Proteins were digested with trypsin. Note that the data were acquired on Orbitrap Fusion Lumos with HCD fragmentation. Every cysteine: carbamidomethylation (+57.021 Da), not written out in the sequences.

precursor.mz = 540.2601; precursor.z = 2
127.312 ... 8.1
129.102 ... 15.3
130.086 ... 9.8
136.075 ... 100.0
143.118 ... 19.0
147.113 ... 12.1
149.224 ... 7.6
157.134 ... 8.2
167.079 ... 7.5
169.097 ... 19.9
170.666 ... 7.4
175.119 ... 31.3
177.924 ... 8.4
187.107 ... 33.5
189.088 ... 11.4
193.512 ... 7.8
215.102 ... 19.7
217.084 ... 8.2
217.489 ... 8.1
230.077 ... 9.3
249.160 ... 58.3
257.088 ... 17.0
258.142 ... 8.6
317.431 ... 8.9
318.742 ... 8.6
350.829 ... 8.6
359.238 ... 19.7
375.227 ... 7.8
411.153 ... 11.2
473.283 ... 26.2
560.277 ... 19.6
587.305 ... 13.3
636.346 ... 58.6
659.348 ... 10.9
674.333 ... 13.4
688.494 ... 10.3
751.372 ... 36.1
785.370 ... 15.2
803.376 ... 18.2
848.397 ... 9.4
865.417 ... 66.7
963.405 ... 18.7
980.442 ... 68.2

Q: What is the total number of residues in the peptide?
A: Length: 9 residues.

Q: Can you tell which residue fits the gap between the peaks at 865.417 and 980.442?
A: The separation is 115.025, consistent with aspartate (D) at residue mass 115.027.

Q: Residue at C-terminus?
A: Residue: arginine (R).

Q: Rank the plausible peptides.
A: {"VDNDYNALR": "99%"}

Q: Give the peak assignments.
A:
imm(Y) 136.075
y1 175.119
a2 187.107
b2 215.102
int DN 230.077
y3 359.238
y4 473.283
y5 636.346
y6 751.372
y7 865.417
y8 980.442

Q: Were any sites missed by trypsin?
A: No missed cleavages.

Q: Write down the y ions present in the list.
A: y1, y3, y4, y5, y6, y7 and y8.

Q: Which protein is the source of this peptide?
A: Unconventional prefoldin RPB5 interactor 1 (URI1, O94763), residues 54 to 62.

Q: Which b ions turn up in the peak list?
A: b2.